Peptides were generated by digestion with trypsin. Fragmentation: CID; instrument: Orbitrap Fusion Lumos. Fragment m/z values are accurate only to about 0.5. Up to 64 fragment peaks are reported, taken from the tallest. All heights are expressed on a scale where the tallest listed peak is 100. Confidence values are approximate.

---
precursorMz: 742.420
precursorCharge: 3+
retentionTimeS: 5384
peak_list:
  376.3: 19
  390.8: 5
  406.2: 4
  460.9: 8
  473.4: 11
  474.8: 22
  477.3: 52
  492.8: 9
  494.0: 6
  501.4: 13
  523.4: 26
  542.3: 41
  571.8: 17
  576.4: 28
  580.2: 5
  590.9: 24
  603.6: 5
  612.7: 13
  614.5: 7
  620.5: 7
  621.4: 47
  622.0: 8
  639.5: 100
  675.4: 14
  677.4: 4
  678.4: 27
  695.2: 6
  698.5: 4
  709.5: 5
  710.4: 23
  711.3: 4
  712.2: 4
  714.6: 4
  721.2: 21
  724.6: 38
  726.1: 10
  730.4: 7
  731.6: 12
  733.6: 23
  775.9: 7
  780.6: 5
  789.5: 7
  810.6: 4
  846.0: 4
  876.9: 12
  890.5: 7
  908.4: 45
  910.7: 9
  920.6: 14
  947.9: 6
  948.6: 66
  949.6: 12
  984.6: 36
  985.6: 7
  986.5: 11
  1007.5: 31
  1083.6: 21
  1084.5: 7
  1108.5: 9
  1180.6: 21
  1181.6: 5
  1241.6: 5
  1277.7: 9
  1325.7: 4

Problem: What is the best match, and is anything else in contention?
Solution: (tmt)-RPLPSPAPPPPQLLEAC(cam)R
Confidence: 99%

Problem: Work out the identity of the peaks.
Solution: 406.2: y3, 986.5: y8, 1083.6: y9, 542.3: y9^2+, 1180.6: y10, 590.9: y10^2+, 1277.7: y11, 639.5: y11^2+, 390.8: b5^2+, 948.6: b7, 474.8: b7^2+, 523.4: b8^2+, 571.8: b9^2+, 620.5: b10^2+, 789.5: b13^2+, 846.0: b14^2+, 910.7: b15^2+, 920.6: y17^2+ or a7, 949.6: b7 isotope, 1084.5: y9 isotope, 1181.6: y10 isotope

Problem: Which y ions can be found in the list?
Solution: y3, y8, y9, y10 and y11.

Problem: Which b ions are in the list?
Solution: b5, b7, b8, b9, b10, b13, b14 and b15.